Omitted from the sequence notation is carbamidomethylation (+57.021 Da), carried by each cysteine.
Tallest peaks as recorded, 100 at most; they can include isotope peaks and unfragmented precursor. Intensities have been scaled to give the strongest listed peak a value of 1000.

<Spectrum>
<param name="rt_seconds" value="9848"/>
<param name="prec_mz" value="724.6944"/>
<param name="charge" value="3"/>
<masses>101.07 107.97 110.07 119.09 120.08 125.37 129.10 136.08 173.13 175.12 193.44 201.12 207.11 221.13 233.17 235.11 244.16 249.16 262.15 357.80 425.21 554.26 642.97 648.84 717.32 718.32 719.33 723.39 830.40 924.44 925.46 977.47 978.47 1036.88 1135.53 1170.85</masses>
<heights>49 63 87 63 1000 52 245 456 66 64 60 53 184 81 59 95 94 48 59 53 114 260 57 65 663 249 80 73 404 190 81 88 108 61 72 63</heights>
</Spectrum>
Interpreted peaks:
120.08 → imm. F
136.08 → imm. Y
175.12 → y1+
207.11 → a2+
235.11 → b2+
262.15 → y2+
425.21 → y3+
554.26 → y4+
717.32 → y5+
718.32 → y5+ 13C
830.40 → y6+
924.44 → b8+
977.47 → y7+
978.47 → y7+ 13C
Possible peptides: {"YAEAKDVFLGTFLYEYSR": "99%"}
Modified residues: none | Precursor error: +1.8 ppm | Explained intensity: 71% | Bonds covered: 9 of 17 | Taxon: Mus musculus | Precursor neutral mass: 2171.061 Da | Specificity: one end was not made by the enzyme

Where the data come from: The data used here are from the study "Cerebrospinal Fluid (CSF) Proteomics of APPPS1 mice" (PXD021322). The sample was obtained from Mus musculus. Conditions of this sample: material: cerebrospinal fluid; time: adult. Protease for the digest: trypsin. The spectra come from Q Exactive, and fragmentation was by HCD.